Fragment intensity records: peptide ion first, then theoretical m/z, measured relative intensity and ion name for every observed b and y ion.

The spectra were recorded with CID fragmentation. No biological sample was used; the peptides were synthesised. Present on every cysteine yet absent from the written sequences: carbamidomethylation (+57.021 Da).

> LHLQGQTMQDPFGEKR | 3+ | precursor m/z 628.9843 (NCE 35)
1152.547 (rel. int. 13.0)[b10] 1037.520 (rel. int. 1.0)[b9] 976.485 (rel. int. 4.0)[y8]
909.461 (rel. int. 4.0)[b8] 886.431 (rel. int. 2.0)[y15 2+] 848.426 (rel. int. 7.0)[y7]
817.901 (rel. int. 100.0)[y14 2+] 791.870 (rel. int. 5.0)[b14 2+] 778.421 (rel. int. 4.0)[b7]
761.359 (rel. int. 20.0)[y13 2+] 733.399 (rel. int. 21.0)[y6] 698.838 (rel. int. 2.0)[b12 2+]
697.330 (rel. int. 15.0)[y12 2+] 677.373 (rel. int. 3.0)[b6] 636.346 (rel. int. 4.0)[y5]
604.790 (rel. int. 2.0)[y10 2+] 576.777 (rel. int. 2.0)[b10 2+] 554.266 (rel. int. 3.0)[y9 2+]
549.314 (rel. int. 2.0)[b5] 492.293 (rel. int. 4.0)[b4] 489.278 (rel. int. 8.0)[y4]
424.717 (rel. int. 3.0)[y7 2+] 389.714 (rel. int. 2.0)[b7 2+] 367.203 (rel. int. 39.0)[y6 2+]
364.234 (rel. int. 9.0)[b3] 318.677 (rel. int. 1.0)[y5 2+] 303.214 (rel. int. 7.0)[y2]
251.150 (rel. int. 17.0)[b2] 245.143 (rel. int. 3.0)[y4 2+]

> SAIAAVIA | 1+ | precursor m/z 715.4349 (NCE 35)
626.387 (rel. int. 100.0)[b7] 513.303 (rel. int. 83.0)[b6] 444.282 (rel. int. 1.0)[y5]
414.235 (rel. int. 11.0)[b5]

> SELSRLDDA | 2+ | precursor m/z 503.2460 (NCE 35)
916.437 (rel. int. 5.0)[b8] 801.410 (rel. int. 19.0)[b7] 789.410 (rel. int. 66.0)[y7]
686.383 (rel. int. 12.0)[b6] 676.326 (rel. int. 32.0)[y6] 589.294 (rel. int. 7.0)[y5]
573.299 (rel. int. 9.0)[b5] 458.722 (rel. int. 100.0)[b8 2+] 433.193 (rel. int. 5.0)[y4]
417.198 (rel. int. 2.0)[b4] 401.209 (rel. int. 2.0)[b7 2+] 395.209 (rel. int. 13.0)[y7 2+]
343.695 (rel. int. 1.0)[b6 2+] 330.166 (rel. int. 8.0)[b3] 320.109 (rel. int. 3.0)[y3]
217.082 (rel. int. 30.0)[b2] 205.082 (rel. int. 7.0)[y2]

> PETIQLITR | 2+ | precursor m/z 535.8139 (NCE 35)
973.568 (rel. int. 11.8)[y8] 896.509 (rel. int. 2.9)[b8] 844.525 (rel. int. 100.0)[y7]
795.461 (rel. int. 7.4)[b7] 743.477 (rel. int. 23.5)[y6] 682.377 (rel. int. 7.4)[b6]
630.393 (rel. int. 45.6)[y5] 569.293 (rel. int. 7.4)[b5] 502.335 (rel. int. 20.6)[y4]
441.234 (rel. int. 7.4)[b4] 389.251 (rel. int. 16.2)[y3] 328.150 (rel. int. 14.7)[b3]
276.167 (rel. int. 14.7)[y2] 227.103 (rel. int. 29.4)[b2] 175.119 (rel. int. 2.9)[y1]

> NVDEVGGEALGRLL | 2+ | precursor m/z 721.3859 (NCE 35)
1310.670 (rel. int. 2.0)[b13] 1228.653 (rel. int. 10.0)[y12] 1197.586 (rel. int. 26.0)[b12]
1113.626 (rel. int. 3.0)[y11] 1041.485 (rel. int. 4.0)[b11] 984.463 (rel. int. 29.0)[b10]
885.515 (rel. int. 32.0)[y9] 871.379 (rel. int. 8.0)[b9] 828.494 (rel. int. 8.0)[y8]
800.342 (rel. int. 6.0)[b8] 771.472 (rel. int. 5.0)[y7] 671.299 (rel. int. 3.0)[b7]
664.364 (rel. int. 3.0)[y13 2+] 655.839 (rel. int. 100.0)[b13 2+] 642.430 (rel. int. 22.0)[y6]
614.278 (rel. int. 6.0)[b6] 599.297 (rel. int. 77.0)[b12 2+] 571.393 (rel. int. 10.0)[y5]
557.257 (rel. int. 8.0)[b5] 492.795 (rel. int. 2.0)[y10 2+] 458.188 (rel. int. 31.0)[b4]
414.751 (rel. int. 3.0)[y8 2+] 401.287 (rel. int. 5.0)[y3] 329.146 (rel. int. 2.0)[b3]
245.186 (rel. int. 8.0)[y2] 214.119 (rel. int. 2.0)[b2]

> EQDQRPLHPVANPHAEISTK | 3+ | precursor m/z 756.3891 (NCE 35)
1385.692 (rel. int. 2.4)[b12] 1271.649 (rel. int. 1.2)[b11] 1263.669 (rel. int. 11.9)[y12]
1200.612 (rel. int. 1.2)[b10] 1166.616 (rel. int. 6.0)[y11] 1067.548 (rel. int. 22.6)[y10]
1061.027 (rel. int. 3.6)[b19 2+] 1010.503 (rel. int. 4.8)[b18 2+] 1005.529 (rel. int. 29.8)[y18 2+]
1004.491 (rel. int. 50.0)[b8] 996.511 (rel. int. 16.7)[y9] 966.987 (rel. int. 6.0)[b17 2+]
948.016 (rel. int. 4.8)[y17 2+] 910.445 (rel. int. 13.1)[b16 2+] 883.987 (rel. int. 14.3)[y16 2+]
882.468 (rel. int. 27.4)[y8] 867.432 (rel. int. 10.7)[b7] 845.924 (rel. int. 3.6)[b15 2+]
810.406 (rel. int. 4.8)[b14 2+] 805.936 (rel. int. 3.6)[y15 2+] 785.415 (rel. int. 6.0)[y7]
741.876 (rel. int. 4.8)[b13 2+] 700.868 (rel. int. 7.1)[y13 2+] 693.350 (rel. int. 28.6)[b12 2+]
657.295 (rel. int. 4.8)[b5] 648.356 (rel. int. 14.3)[y6] 636.328 (rel. int. 11.9)[b11 2+]
632.338 (rel. int. 100.0)[y12 2+] 600.810 (rel. int. 9.5)[b10 2+] 583.812 (rel. int. 3.6)[y11 2+]
577.319 (rel. int. 11.9)[y5] 551.275 (rel. int. 6.0)[b9 2+] 534.278 (rel. int. 6.0)[y10 2+]
502.749 (rel. int. 14.3)[b8 2+] 501.194 (rel. int. 2.4)[b4] 498.759 (rel. int. 3.6)[y9 2+]
448.277 (rel. int. 8.3)[y4] 441.738 (rel. int. 6.0)[y8 2+] 434.220 (rel. int. 2.4)[b7 2+]
393.211 (rel. int. 3.6)[y7 2+] 377.678 (rel. int. 2.4)[b6 2+] 373.135 (rel. int. 2.4)[b3]
335.193 (rel. int. 7.1)[y3] 329.151 (rel. int. 2.4)[b5 2+] 258.108 (rel. int. 2.4)[b2]
248.160 (rel. int. 2.4)[y2]

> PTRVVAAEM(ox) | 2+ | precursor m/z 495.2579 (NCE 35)
892.456 (rel. int. 2.0)[y8] 824.462 (rel. int. 100.0)[b8] 791.408 (rel. int. 4.0)[y7]
695.420 (rel. int. 78.0)[b7] 635.307 (rel. int. 4.0)[y6] 624.383 (rel. int. 59.0)[b6]
553.346 (rel. int. 71.0)[b5] 536.238 (rel. int. 7.0)[y5] 454.277 (rel. int. 19.0)[b4]
446.731 (rel. int. 3.0)[y8 2+] 437.170 (rel. int. 47.0)[y4] 412.735 (rel. int. 23.0)[b8 2+]
366.133 (rel. int. 28.0)[y3] 355.209 (rel. int. 8.0)[b3] 348.214 (rel. int. 4.0)[b7 2+]
312.695 (rel. int. 2.0)[b6 2+] 295.096 (rel. int. 22.0)[y2] 277.176 (rel. int. 43.0)[b5 2+]
199.108 (rel. int. 2.0)[b2] 166.053 (rel. int. 50.0)[y1]

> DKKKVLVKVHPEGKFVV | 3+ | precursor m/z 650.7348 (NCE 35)
1175.762 (rel. int. 6.5)[b10] 1038.703 (rel. int. 6.5)[b9] 1011.562 (rel. int. 3.2)[y9]
939.635 (rel. int. 6.5)[b8] 918.085 (rel. int. 3.2)[y16 2+] 917.059 (rel. int. 22.6)[b16 2+]
912.494 (rel. int. 12.9)[y8] 867.525 (rel. int. 38.7)[b15 2+] 854.038 (rel. int. 77.4)[y15 2+]
811.540 (rel. int. 16.1)[b7] 793.991 (rel. int. 74.2)[b14 2+] 789.990 (rel. int. 96.8)[y14 2+]
775.435 (rel. int. 67.7)[y7] 729.943 (rel. int. 6.5)[b13 2+] 725.943 (rel. int. 58.1)[y13 2+]
712.472 (rel. int. 6.5)[b6] 701.432 (rel. int. 9.7)[b12 2+] 678.382 (rel. int. 3.2)[y6]
676.408 (rel. int. 25.8)[y12 2+] 636.911 (rel. int. 6.5)[b11 2+] 619.866 (rel. int. 25.8)[y11 2+]
599.388 (rel. int. 16.1)[b5] 588.385 (rel. int. 100.0)[b10 2+] 570.332 (rel. int. 29.0)[y10 2+]
549.340 (rel. int. 16.1)[y5] 519.855 (rel. int. 12.9)[b9 2+] 506.285 (rel. int. 12.9)[y9 2+]
500.319 (rel. int. 12.9)[b4] 492.318 (rel. int. 6.5)[y4] 470.321 (rel. int. 6.5)[b8 2+]
456.751 (rel. int. 22.6)[y8 2+] 388.221 (rel. int. 6.5)[y7 2+] 372.224 (rel. int. 6.5)[b3]
244.129 (rel. int. 9.7)[b2] 217.155 (rel. int. 6.5)[y2]

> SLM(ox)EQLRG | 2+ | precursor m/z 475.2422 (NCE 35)
749.361 (rel. int. 62.0)[y6] 718.344 (rel. int. 10.0)[b6] 605.260 (rel. int. 7.0)[b5]
602.326 (rel. int. 36.0)[y5] 437.726 (rel. int. 55.0)[b7 2+] 431.726 (rel. int. 8.0)[y7 2+]
375.184 (rel. int. 100.0)[y6 2+] 348.159 (rel. int. 6.0)[b3] 345.224 (rel. int. 19.0)[y3]
232.140 (rel. int. 19.0)[y2] 201.123 (rel. int. 15.0)[b2]

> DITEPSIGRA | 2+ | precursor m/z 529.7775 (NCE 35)
830.437 (rel. int. 33.0)[y8] 813.399 (rel. int. 1.0)[b8] 756.377 (rel. int. 3.0)[b7]
729.389 (rel. int. 14.0)[y7] 643.293 (rel. int. 3.0)[b6] 600.346 (rel. int. 100.0)[y6]
503.294 (rel. int. 5.0)[y5] 485.254 (rel. int. 25.0)[b9 2+] 472.264 (rel. int. 4.0)[y9 2+]
459.209 (rel. int. 31.0)[b4] 416.262 (rel. int. 23.0)[y4] 330.166 (rel. int. 5.0)[b3]
303.178 (rel. int. 7.0)[y3] 300.677 (rel. int. 5.0)[y6 2+] 246.156 (rel. int. 1.0)[y2]
229.118 (rel. int. 13.0)[b2]